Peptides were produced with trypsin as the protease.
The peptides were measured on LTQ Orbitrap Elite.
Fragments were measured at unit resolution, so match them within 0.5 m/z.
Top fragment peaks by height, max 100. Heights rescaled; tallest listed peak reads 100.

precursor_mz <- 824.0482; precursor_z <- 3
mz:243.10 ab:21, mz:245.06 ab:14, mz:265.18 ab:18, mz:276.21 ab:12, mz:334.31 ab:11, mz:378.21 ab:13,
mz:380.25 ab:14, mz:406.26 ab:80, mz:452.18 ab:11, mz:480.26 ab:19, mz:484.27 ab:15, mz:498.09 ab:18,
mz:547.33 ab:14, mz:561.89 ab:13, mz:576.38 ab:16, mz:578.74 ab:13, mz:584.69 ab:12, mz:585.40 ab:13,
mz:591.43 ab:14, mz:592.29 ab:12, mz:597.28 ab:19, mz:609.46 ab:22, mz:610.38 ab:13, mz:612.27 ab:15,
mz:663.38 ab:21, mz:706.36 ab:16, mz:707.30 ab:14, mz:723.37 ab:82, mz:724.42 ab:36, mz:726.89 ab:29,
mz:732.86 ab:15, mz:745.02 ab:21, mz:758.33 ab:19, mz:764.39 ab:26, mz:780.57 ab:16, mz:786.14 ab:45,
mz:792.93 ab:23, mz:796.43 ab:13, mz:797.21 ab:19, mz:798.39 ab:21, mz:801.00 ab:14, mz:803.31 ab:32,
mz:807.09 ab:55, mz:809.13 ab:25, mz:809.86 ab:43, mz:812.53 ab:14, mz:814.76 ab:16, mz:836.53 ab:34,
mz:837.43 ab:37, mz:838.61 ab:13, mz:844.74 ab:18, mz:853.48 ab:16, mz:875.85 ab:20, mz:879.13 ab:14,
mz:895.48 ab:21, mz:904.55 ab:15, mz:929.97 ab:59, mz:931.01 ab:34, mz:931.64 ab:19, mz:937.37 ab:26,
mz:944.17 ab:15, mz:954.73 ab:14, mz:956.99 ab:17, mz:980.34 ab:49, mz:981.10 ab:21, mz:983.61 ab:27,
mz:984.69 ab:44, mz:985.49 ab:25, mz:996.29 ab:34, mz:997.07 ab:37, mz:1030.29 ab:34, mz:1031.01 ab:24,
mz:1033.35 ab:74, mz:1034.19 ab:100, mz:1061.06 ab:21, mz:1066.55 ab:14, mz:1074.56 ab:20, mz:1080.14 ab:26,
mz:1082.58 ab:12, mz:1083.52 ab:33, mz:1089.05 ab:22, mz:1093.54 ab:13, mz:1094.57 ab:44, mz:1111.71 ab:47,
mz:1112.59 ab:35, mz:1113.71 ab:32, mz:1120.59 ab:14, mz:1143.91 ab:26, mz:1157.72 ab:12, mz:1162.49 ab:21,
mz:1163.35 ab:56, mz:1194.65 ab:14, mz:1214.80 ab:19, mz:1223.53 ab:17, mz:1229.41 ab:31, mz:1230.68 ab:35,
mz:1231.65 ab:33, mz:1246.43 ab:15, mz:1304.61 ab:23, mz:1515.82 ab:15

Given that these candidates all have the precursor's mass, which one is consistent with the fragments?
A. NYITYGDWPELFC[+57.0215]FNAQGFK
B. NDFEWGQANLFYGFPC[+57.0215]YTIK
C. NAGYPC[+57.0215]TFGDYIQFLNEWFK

Answer: C, NAGYPC[+57.0215]TFGDYIQFLNEWFK. In terms of matched b and y ions, the counts are 2 for A, 3 for B and 17 for C.

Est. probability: 90%
Fragment ions: 243.10 -> b3, 276.21 -> y2-H2O, 406.26 -> b4, 480.26 -> y3, 609.46 -> y4, 663.38 -> b6, 706.36 -> y5-NH3, 723.37 -> y5, 724.42 -> y5 M+1, 764.39 -> b7, 780.57 -> y12^2, 809.13 -> b14-H2O^2, 836.53 -> y6, 904.55 -> y14^2, 931.64 -> b16^2, 983.61 -> y7, 984.69 -> y15^2, 996.29 -> b17^2, 1033.35 -> y16^2, 1080.14 -> b18-H2O^2, 1083.52 -> b10, 1089.05 -> b18^2, 1094.57 -> y8-NH3, 1111.71 -> y8, 1112.59 -> y8 M+1, 1162.49 -> b19^2